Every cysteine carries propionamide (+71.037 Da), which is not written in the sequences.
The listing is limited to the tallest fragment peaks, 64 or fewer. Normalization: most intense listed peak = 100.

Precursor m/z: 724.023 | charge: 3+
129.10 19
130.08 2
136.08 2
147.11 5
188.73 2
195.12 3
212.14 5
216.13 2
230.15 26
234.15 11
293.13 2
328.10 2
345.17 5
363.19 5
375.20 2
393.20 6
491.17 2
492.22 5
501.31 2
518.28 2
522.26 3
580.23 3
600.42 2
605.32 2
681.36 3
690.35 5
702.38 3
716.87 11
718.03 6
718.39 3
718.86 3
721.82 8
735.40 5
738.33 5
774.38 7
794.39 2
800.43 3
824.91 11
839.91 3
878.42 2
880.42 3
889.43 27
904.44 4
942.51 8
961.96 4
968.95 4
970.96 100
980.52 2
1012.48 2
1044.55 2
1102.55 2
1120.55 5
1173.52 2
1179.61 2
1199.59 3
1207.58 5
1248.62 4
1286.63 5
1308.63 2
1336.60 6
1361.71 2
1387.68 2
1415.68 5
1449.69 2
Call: TKYETDAIQRTEELEESK
Conf.: 99%
Mods: none
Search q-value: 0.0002
Measured neutral mass: 2169.047 Da
Stretches of unproven order: R10-E12
Fragment assignments:
m/z 970.96: y16++
m/z 889.43: y15++
m/z 230.15: b2
m/z 129.10: y1-H2O
m/z 234.15: y2
m/z 716.87: y12++
m/z 824.91: y14++
m/z 774.38: y13++
m/z 147.11: y1
m/z 212.14: b2-H2O
m/z 690.35: y17+++
m/z 738.33: b6
m/z 345.17: y3-H2O
m/z 363.19: y3
m/z 1120.55: y9
m/z 1415.68: y12-NH3
m/z 904.44: b15++
m/z 961.96: y16-H2O++
m/z 968.95: b16++
m/z 1248.62: y10
m/z 522.26: b4
m/z 718.86: b12++
m/z 839.91: b14++
m/z 880.42: y15-H2O++
m/z 375.20: b3-H2O
m/z 605.32: y5
m/z 1012.48: b17++
m/z 1102.55: y9-H2O
m/z 1361.71: y11

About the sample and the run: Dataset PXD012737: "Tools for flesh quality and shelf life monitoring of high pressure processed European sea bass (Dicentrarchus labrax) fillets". Derived from Dicentrarchus labrax. For digestion, trypsin was used. Mass spectrometer used: TripleTOF 5600.